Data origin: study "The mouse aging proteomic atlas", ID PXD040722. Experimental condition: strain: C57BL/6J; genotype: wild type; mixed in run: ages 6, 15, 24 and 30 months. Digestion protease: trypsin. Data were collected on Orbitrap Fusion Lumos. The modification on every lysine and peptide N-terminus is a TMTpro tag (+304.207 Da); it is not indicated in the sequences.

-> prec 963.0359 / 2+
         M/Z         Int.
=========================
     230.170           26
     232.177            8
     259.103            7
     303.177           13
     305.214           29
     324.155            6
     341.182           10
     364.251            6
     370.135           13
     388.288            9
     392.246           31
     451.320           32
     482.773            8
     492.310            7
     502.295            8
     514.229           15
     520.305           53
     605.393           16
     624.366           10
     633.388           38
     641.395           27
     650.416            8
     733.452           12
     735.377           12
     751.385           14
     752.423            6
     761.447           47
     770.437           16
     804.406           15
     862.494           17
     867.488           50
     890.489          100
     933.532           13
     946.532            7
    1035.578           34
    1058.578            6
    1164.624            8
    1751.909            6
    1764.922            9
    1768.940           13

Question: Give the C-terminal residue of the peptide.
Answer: K, lysine.

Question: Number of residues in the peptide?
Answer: The peptide is 11 residues long.

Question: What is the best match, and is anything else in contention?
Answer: SQLQEAPPEW(kyn)K
Assignment confidence: 90%
Also possible: -

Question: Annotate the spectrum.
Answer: 305.214: cleaved tag | 324.155: internal-PPE | 364.251: a1 | 392.246: b1 | 451.320: y1 | 482.773: y5^2+ | 492.310: a2 | 502.295: b2-H2O | 514.229: internal-PPEW(kyn) | 520.305: b2 | 605.393: a3 | 624.366: y2-NH3 | 633.388: b3 | 641.395: y2 | 733.452: a4 | 752.423: y3-H2O | 761.447: b4 | 770.437: y3 | 862.494: a5 | 867.488: y4 | 890.489: b5 | 946.532: y5-H2O | 1035.578: y6 | 1058.578: b7 | 1164.624: y7

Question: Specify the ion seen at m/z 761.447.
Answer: m/z 761.447: b4, the first 4 residues (SQLQ), charge 1+.